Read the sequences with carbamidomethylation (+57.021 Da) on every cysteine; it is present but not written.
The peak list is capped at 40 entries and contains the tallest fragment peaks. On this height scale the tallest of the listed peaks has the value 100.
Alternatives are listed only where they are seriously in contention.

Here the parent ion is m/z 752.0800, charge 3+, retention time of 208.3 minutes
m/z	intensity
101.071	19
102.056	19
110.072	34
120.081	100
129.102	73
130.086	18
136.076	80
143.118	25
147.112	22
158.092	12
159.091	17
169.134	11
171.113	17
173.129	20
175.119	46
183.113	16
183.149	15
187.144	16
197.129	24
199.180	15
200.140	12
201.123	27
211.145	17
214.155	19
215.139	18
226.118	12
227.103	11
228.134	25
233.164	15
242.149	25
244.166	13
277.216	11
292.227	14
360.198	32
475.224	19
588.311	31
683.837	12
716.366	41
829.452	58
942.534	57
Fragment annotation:
ion	m/z
y1	175.119
y3	360.198
y4	475.224
y5	588.311
y6	716.366
y7	829.452
y8	942.534
b2	242.149
y1-NH3	158.092
a1	101.071
a2	214.155
Hits:
1. QILNLTTDNANILLQIDNAR picked at isotope +1: 0.90
Chemical formula: C96H165N29O33
Species: Homo sapiens
Precursor neutral mass: 2253.218 Da (M+1 peak)
Order not shown by the fragments: Q1-I2, L3-I12, N18-A19

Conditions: Source organism: Homo sapiens. Experimental condition: material: peripheral blood mononuclear cells; treatment: inflammatory stimulation; extract: nuclear proteins; method: Q Exactive LC-MS/MS. Fragmentation was carried out by HCD.